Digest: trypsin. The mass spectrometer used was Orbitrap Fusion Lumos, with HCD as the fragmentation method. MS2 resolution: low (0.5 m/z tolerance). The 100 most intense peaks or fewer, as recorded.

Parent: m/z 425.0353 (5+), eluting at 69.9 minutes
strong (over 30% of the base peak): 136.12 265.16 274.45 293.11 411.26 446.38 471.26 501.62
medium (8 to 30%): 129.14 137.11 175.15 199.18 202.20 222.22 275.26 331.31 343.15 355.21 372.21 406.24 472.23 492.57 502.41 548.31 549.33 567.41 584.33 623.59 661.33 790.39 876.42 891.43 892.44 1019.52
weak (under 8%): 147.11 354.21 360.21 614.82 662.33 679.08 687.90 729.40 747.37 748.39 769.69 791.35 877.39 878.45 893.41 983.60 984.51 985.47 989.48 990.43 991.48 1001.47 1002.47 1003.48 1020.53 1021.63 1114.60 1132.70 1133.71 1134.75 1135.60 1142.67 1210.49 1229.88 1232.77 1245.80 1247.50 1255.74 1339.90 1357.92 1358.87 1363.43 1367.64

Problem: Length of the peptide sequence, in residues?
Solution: The peptide is 17 residues long.

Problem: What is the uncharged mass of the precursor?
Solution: It comes to 2120.140 Da, via (m/z − 1.00728) × 5.

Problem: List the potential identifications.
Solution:
- KQDVIYELIQTELHHVR (99%)

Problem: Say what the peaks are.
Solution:
136.12: imm(Y)
471.26: b4
293.11: b5 2+
411.26: y3
446.38: y7 2+
548.31: y4
891.43: y7
472.23: b4 iso1
175.15: y1
623.59: y10 2+
372.21: b3
661.33: y5
331.31: y5 2+
584.33: b5
1019.52: y8
876.42: b7
790.39: y6
355.21: b3-NH3
892.44: y7 iso1
129.14: b2 2+
679.08: y11-H2O 2+
1020.53: y8 iso1
662.33: y5 iso1
1002.47: y8-NH3
354.21: b3-H2O
687.90: y11 2+
877.39: b7 iso1
1001.47: y8-H2O
1003.48: y8-NH3 iso1
791.35: y6 iso1
989.48: b8
747.37: b6
729.40: b6-H2O
748.39: b6 iso1
990.43: b8 iso1

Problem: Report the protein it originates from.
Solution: Rho guanine nucleotide exchange factor 2 (Arhgef2, Q60875), residues 237 to 253.

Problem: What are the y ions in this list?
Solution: y1, y3, y4, y5, y6, y7, y8, y10 and y11.

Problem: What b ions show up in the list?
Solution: b2, b3, b4, b5, b6, b7 and b8.